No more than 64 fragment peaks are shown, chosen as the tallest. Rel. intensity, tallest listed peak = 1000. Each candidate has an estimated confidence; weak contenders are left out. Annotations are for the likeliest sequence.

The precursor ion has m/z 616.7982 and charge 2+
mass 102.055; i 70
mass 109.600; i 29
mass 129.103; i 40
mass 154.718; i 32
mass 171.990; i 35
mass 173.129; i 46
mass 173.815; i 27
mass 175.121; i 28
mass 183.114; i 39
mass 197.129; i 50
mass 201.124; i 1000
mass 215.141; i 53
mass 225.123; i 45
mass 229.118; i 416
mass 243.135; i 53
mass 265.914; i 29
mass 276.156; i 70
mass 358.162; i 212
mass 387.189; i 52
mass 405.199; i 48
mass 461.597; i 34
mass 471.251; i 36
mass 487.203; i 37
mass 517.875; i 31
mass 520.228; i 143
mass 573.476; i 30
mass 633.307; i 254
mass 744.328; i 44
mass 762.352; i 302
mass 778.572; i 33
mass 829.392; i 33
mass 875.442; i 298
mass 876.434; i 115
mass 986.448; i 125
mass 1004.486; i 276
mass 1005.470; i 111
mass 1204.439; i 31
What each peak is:
276.156: y2+
405.199: y3+
520.228: y4+
633.307: y5+
762.352: y6+
875.442: y7+
1004.486: y8+
229.118: b2+
358.162: b3+
471.251: b4+
129.103: y1-H2O+
387.189: y3-H2O+
201.124: a2+
215.141: int(LE-CO)
225.123: int(LE-H2O)
243.135: int(LE)
487.203: int(ELDE)
102.055: imm E
Shortlist:
  DLELELDEEK (99%)
PTMs: none | Calculated monoisotopic mass: 1231.5820 Da | Mass error: -0.1 ppm | Intensity explained: 79% | Stretches of unproven order: D1-L2, E9-K10

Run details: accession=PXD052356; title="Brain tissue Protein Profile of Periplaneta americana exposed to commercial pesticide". Sampled organism(s): Periplaneta americana. Sample details: material: brain tissue; treatment: commercial pesticide (Laxman Rekha). Proteins were digested with trypsin. Which instrument and fragmentation? Q Exactive and HCD.